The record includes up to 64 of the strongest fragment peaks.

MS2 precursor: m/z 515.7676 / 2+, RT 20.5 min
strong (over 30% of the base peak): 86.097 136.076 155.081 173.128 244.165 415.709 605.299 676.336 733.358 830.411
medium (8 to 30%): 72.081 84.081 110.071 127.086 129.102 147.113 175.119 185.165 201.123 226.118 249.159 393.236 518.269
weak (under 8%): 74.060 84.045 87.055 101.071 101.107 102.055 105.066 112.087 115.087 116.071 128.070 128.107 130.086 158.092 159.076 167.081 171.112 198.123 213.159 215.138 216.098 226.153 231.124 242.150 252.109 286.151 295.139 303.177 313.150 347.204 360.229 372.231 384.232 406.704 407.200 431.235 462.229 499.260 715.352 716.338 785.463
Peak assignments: {"y7": 733.358, "a2": 173.128, "y8++": 415.709, "imm L/I": 86.097, "PG internal": 155.081, "y8": 830.411, "y5": 605.299, "y6": 676.336, "y1": 175.119, "PGA internal": 226.118, "PG-CO internal": 127.086, "y4": 518.269, "b2": 201.123, "imm Q-NH3": 84.045, "y8-H2O++": 406.704, "imm Q": 101.071, "y3": 431.235, "PGAS internal": 313.150, "y7-NH3": 716.338, "y8-NH3++": 407.200, "y1-NH3": 158.092, "SQ internal": 216.098, "AS internal": 159.076, "y2": 303.177, "y2-NH3": 286.151, "y7-H2O": 715.352, "imm R-NH3": 112.087}
Leading candidate: SIPGASSQQR 0.99
Modifications: none
Molecular formula: C41H71N15O16
Error: +0.3 ppm
Source protein: Phosphatidylinositol 4,5-bisphosphate 5-phosphatase INP51 (INP51, P40559)
Location: 28-37
Neutral mass: 1029.521 Da

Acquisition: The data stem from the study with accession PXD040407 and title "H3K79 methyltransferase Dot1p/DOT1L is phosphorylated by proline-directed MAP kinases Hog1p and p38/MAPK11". The sample comes from Saccharomyces cerevisiae. The sample: material: purified Dot1p protein (gel band). Proteolysis: trypsin. MS/MS acquired on Q Exactive HF.